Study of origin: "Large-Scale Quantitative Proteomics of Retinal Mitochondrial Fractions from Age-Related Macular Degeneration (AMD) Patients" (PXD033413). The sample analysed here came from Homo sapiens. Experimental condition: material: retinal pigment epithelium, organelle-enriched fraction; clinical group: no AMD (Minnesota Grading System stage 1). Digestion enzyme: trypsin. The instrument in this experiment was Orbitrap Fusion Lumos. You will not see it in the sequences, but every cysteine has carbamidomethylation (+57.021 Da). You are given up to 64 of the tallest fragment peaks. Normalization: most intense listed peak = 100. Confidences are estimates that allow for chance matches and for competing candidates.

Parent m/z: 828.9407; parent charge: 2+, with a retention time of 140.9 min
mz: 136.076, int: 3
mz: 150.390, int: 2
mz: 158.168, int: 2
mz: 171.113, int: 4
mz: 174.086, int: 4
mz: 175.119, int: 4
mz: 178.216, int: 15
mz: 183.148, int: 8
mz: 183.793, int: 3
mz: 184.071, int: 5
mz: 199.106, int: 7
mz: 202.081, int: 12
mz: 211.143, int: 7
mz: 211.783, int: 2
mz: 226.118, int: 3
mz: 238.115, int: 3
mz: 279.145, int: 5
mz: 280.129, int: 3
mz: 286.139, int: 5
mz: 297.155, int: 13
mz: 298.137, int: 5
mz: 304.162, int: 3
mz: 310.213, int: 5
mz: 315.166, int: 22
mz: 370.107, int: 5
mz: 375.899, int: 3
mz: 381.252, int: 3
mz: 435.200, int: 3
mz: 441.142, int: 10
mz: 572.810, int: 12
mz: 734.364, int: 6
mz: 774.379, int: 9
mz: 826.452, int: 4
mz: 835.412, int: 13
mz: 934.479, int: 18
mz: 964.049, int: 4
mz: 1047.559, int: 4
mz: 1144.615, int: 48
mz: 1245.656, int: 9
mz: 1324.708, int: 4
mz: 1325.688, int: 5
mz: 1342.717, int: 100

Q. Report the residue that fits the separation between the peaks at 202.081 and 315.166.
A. The step is 113.085; leucine or isoleucine (L/I) has residue mass 113.084 and matches it.

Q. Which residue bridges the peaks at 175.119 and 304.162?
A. Gap of 129.043 observed, consistent with residue mass 129.043 for glutamate (E).

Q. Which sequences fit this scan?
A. NSLPTPIVTWLMER, confident

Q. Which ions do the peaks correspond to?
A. 171.113 int PT-CO, 174.086 a2, 175.119 y1, 183.148 int LP-CO, 184.071 b2-H2O, 199.106 int PT, 202.081 b2, 211.143 int LP, 297.155 b3-H2O, 298.137 b3-NH3, 304.162 y2, 310.213 int PIV, 315.166 b3, 435.200 y3, 572.810 y9²⁺, 734.364 y5, 835.412 y6, 934.479 y7, 1047.559 y8, 1144.615 y9, 1245.656 y10, 1324.708 y11-H2O, 1325.688 y11-NH3, 1342.717 y11

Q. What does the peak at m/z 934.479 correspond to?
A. The peak at m/z 934.479 is y7: the last 7 residues (VTWLMER), charge 1+.